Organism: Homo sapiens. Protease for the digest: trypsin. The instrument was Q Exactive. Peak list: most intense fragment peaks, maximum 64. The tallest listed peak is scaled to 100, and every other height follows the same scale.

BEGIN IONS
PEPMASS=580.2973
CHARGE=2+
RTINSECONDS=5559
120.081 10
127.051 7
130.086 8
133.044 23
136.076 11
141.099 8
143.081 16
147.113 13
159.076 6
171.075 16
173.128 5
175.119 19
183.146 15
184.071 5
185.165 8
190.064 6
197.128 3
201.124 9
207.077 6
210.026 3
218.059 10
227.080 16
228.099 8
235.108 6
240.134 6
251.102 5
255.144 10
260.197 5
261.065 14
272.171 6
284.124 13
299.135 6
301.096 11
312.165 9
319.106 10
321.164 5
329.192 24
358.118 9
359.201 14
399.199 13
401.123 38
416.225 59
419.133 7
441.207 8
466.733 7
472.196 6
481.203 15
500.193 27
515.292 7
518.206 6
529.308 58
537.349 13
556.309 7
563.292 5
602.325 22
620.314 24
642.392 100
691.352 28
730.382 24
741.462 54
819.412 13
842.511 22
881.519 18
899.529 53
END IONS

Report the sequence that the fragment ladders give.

The precursor, m/z 580.2973 with charge state 2+, has neutral mass 1158.580 Da.

y series from the C-terminal end, starting value H2O + H+ (19.018):
y1 175.119: +156.101 = R
y2 272.171: +97.052 = P
y3 329.192: +57.021 = G
y4 416.225: +87.033 = S
y5 529.308: +113.083 = L/I
y6 642.392: +113.084 = L/I
y7 741.462: +99.070 = V
y8 842.511: +101.049 = T
y9 899.529: +57.018 = G
End of the y ladder to MH+: 260.06 = an unread stretch

Stepping through the b ions from the N-terminus, beginning from a proton (1.007):
b(n) 261.065: +260.058 = an unread stretch
b(n) 419.133: +158.068 = a gap that may be A + S, or G + T (this step gives no order)
b(n) 518.206: +99.073 = V

From these steps alone: [260.058]GTVLLSGPR. L stands for leucine or isoleucine, which have the same mass.

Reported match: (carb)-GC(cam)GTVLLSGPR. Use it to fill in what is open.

The gap of 260.058 is (carb)-GC(cam), calculated 260.058.
Peptide mass: 1158.582 Da (calculated).

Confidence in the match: 90%
Ion assignments: 642.392 (y6+), 416.225 (y4+), 529.308 (y5+), 741.462 (y7+), 899.529 (y9+), 401.123 (b4-H2O+), 500.193 (b5-H2O+), 329.192 (y3+), 133.044 (immonium C(cam)), 842.511 (y8+), 175.119 (y1+), 881.519 (y9-H2O+), 261.065 (b2+), 399.199 (y4-NH3+), 301.096 (int C(cam)GT-H2O), 319.106 (int C(cam)GT), 255.144 (y2-NH3+), 218.059 (int C(cam)G), 312.165 (y3-NH3+), 201.124 (int TV), 419.133 (b4+), 272.171 (y2+), 518.206 (b5+), 190.064 (int C(cam)G-CO), 159.076 (int GT), 173.128 (int TV-CO)